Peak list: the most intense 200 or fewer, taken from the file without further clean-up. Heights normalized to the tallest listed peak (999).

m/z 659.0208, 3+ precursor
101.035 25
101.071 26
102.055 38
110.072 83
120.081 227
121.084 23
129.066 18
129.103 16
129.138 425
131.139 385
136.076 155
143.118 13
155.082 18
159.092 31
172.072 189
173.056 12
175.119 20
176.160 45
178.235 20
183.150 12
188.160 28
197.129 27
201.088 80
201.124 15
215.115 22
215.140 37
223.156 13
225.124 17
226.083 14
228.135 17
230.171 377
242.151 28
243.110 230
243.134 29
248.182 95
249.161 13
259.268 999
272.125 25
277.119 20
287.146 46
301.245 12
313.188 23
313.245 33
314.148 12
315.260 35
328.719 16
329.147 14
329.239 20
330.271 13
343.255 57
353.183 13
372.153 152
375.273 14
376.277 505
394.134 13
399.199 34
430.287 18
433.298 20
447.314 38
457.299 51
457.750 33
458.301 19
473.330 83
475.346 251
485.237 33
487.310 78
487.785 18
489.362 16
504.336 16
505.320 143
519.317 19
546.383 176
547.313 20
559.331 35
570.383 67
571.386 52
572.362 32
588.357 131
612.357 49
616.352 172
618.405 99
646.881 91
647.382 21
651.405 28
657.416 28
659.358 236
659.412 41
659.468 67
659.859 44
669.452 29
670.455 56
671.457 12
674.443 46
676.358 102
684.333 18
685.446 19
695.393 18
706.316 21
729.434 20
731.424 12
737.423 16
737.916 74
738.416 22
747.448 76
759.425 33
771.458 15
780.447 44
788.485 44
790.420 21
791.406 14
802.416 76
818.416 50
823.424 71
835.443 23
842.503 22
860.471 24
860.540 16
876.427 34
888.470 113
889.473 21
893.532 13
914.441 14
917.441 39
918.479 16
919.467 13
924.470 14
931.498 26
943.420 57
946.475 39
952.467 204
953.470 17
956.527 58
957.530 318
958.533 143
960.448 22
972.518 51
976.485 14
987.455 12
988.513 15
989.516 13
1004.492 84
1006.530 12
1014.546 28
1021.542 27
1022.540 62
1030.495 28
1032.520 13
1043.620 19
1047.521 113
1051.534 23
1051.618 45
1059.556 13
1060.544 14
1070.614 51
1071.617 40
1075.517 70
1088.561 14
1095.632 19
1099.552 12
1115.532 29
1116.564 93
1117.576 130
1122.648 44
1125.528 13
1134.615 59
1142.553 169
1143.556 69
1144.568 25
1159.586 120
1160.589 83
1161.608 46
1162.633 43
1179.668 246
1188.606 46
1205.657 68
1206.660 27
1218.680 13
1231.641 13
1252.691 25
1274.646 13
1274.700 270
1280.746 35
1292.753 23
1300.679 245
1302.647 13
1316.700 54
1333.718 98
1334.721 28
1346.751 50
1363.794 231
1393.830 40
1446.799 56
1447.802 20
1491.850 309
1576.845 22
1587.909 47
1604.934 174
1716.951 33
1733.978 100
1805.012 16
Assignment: [TMT6plex]-M[Oxidation]GIEFEYLELEK[TMT6plex] - 99%
Modified residues: a TMT 6/10/11-plex tag on the N-terminus, oxidation on M1 and a TMT 6/10/11-plex tag on K12; Error: -1.0 ppm; Bonds covered: 9 of 11; Protein: DEAD-box ATP-dependent RNA helicase CshB (cshB, P54475); Residues: 363-374; Species: Bacillus subtilis; Precursor neutral mass: 1974.041 Da; Order not shown by the fragments: M1-I3
Marked peaks: E immonium at 102.055 | F immonium at 120.081 | F immonium 13C at 121.084 | tag reporter at 129.138 | tag reporter at 131.139 | Y immonium at 136.076 | intact tag at 230.171 | y1 at 376.277 | y2-H2O at 487.310 | y2 at 505.320 | a3 at 519.317 | b3 at 547.313 | b4-CH4SO at 612.357 | y3 at 618.405 | b4 at 676.358 | y4-H2O at 729.434 | y4 at 747.448 | b5-CH4SO at 759.425 | b5 at 823.424 | y5 at 860.540 | b6-CH4SO at 888.470 | b6-CH4SO 13C at 889.473 | a6 at 924.470 | b6 at 952.467 | b6 13C at 953.470 | b7-CH4SO at 1051.534 | b7 at 1115.532

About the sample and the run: Organism: Bacillus subtilis PY79. Conditions of this sample: strain: PY79; material: mature spores; extract: high pH reversed-phase peptide fraction; fraction: 4. Cleavage enzyme: trypsin. The peptides were measured on Orbitrap Fusion.